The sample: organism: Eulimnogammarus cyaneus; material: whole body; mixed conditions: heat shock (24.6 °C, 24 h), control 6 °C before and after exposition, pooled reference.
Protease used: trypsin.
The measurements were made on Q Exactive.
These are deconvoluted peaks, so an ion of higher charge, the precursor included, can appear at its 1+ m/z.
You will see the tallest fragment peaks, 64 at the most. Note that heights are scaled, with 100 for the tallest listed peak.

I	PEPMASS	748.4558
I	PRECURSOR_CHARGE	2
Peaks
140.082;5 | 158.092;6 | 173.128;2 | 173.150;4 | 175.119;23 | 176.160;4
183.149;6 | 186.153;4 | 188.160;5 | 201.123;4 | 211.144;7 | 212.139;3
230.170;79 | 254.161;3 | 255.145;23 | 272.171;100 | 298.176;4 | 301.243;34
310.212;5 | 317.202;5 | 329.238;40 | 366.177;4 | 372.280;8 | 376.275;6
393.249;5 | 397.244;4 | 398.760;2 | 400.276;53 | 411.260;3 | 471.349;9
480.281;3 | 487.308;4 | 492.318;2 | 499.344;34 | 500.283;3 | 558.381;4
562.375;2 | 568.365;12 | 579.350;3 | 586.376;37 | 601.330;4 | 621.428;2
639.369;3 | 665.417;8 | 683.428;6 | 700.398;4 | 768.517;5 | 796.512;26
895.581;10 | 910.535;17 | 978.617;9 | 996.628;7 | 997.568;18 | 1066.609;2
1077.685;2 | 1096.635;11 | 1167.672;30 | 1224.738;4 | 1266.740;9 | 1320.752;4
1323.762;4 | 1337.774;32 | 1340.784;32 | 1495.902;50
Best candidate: (tmt)-VAVSPIVTVEPR
Estimated confidence: 99%
Lower-ranked matches: none
Elemental formula: C65[13C]4H119N16[15N]O19; Calculated mass: 1494.8973 Da; Intensity explained: 83%; Bond coverage: 10 of 11; Precursor neutral mass: 1494.897 Da; Stretches of unproven order: V9-E10
Peak labels: y1 = 175.119; y2 = 272.171; y4 = 500.283; y5 = 601.330; y6 = 700.398; y8 = 910.535; y9 = 997.568; y10 = 1096.635; y11 = 1167.672; b1 = 329.238; b2 = 400.276; b3 = 499.344; b4 = 586.376; b5 = 683.428; b6 = 796.512; b7 = 895.581; b8 = 996.628; b10 = 1224.738; y1-17 = 158.092; y2-18 = 254.161; y2-17 = 255.145; b4-18 = 568.365; b5-18 = 665.417; b8-18 = 978.617; b9-18 = 1077.685; a1 = 301.243; a2 = 372.280; a3 = 471.349; a4 = 558.381; a6 = 768.517; p = 1495.902; int(VT-28) = 173.128; int(PI-28) = 183.149; int(VT) = 201.123; int(PI) = 211.144; int(SPI) = 298.176; int(PIV) = 310.212; int(VSPI) = 397.244; int(PIVT) = 411.260; int(PIVTVE) = 639.369; cleaved tag = 230.170